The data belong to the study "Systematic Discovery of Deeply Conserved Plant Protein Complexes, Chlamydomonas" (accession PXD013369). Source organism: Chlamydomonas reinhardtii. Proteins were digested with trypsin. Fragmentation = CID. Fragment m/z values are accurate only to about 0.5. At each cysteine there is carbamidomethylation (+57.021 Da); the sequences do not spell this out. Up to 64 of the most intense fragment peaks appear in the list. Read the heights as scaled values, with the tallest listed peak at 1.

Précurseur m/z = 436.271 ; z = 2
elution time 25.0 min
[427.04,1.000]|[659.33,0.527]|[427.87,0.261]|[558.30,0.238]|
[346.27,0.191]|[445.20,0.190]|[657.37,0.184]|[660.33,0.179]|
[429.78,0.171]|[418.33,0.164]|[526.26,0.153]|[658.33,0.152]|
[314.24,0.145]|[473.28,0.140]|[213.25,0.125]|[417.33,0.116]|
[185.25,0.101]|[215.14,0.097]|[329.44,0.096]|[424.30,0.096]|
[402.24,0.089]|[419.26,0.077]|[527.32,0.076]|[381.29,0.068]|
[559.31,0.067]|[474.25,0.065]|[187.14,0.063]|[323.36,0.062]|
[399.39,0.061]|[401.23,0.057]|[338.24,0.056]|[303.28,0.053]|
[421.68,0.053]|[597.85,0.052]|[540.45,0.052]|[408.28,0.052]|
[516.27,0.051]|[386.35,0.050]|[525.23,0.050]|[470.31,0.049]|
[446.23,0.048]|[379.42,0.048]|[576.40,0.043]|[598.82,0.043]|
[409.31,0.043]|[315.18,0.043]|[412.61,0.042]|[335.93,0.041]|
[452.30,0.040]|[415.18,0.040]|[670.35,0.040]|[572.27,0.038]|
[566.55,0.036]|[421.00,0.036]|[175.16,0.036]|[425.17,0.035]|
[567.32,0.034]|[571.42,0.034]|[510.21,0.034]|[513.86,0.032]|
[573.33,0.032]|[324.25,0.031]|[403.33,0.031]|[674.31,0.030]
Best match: LVSVAVAGR (0.99)
Modifications: none | Elemental formula: C38H70N12O11 | Bond coverage: 6 of 8 | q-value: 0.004
Marked peaks: y1 = 175.16 | a2 = 185.25 | b2 = 213.25 | y2-NH3 = 215.14 | y3 = 303.28 | b4-H2O = 381.29 | b4 = 399.39 | y4 = 402.24 | y4+i = 403.33 | parent-H2O^2 = 427.04 | b5-H2O = 452.30 | b5 = 470.31 | y5 = 473.28 | y6 = 572.27 | y7 = 659.33 | y7+i = 660.33